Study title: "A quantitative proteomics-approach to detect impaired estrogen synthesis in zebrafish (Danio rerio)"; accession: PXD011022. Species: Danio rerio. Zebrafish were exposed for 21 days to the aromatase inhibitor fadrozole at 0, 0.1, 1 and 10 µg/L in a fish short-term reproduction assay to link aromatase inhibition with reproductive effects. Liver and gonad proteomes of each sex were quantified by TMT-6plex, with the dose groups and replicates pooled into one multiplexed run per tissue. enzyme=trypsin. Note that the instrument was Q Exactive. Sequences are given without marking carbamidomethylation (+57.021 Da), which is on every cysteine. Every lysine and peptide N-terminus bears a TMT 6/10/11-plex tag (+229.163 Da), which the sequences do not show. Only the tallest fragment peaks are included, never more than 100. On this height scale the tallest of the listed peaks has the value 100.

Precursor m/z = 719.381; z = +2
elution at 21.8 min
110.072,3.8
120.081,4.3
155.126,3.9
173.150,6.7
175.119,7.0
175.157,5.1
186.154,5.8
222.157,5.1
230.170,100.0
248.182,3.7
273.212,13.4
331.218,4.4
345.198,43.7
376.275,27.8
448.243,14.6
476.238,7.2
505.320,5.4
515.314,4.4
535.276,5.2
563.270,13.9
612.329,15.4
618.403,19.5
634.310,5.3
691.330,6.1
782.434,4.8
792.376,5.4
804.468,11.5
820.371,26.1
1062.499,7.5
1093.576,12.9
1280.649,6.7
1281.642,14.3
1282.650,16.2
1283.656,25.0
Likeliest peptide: DMSAGELEK
Est. probability: 99%
Mods: only the fixed ones
Molecular formula: C55[13C]8H106N12[15N]2O21S
Monoisotopic mass: 1436.7587 Da
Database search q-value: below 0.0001
Protein match: Myosin-11a (myh11a, Q4U0S2)
Location: 206-214
Organism: Danio rerio
Neutral mass: 1436.747 Da
Order not fixed by the main ion series: none
Peak labels: {"230.170": "intact tag", "345.198": "b(1)", "376.275": "y(1)", "448.243": "a(2)", "476.238": "b(2)", "505.320": "y(2)", "535.276": "a(3)", "563.270": "b(3)", "618.403": "y(3)", "634.310": "b(4)", "691.330": "b(5)", "792.376": "a(6)", "804.468": "y(5)", "820.371": "b(6)", "1062.499": "b(8)", "1093.576": "y(8)"}